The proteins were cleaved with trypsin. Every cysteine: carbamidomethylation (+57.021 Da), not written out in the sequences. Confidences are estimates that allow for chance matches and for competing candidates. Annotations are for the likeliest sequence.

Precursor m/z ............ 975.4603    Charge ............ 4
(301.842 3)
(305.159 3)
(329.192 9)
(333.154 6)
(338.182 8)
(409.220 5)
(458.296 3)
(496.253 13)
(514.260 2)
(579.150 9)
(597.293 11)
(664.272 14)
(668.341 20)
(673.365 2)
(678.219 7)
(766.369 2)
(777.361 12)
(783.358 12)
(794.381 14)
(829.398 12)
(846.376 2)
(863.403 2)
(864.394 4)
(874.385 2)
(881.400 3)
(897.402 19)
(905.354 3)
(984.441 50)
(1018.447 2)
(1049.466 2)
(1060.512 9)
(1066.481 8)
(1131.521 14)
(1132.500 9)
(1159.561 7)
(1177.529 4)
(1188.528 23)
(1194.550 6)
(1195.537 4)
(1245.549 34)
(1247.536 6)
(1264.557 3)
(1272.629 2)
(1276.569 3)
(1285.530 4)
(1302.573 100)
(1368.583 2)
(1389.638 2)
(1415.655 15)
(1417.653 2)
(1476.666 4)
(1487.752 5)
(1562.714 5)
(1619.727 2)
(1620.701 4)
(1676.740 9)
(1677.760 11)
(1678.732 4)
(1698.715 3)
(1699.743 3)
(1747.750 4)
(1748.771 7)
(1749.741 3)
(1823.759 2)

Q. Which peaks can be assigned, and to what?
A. y2 338.182, y3 409.220, y4 496.253, y5 597.293, y6 668.341, y7 783.358, y8 897.402, y9 984.441, y10 1131.521, y11 1188.528, y12 1245.549, y13 1302.573, y14 1415.655, y15 1562.714, y16 1619.727, y17 1676.740, b3 333.154, b7 794.381, b8 881.400, b10 1066.481, b11 1194.550, b17 1698.715, y13-NH3 1285.530, b6-NH3 664.272, b7-NH3 777.361, b8-H2O 863.403, b8-NH3 864.394, b10-NH3 1049.466, b11-NH3 1177.529, b12-NH3 1264.557, a3 305.159

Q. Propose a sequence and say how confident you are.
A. QGFSNFLSGQQSSSEGGLLGAVAGGFLGGGFSNDATSAYR (confidence 0.99)

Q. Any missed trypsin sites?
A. There are none.

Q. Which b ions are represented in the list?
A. b3, b7, b8, b10, b11 and b17.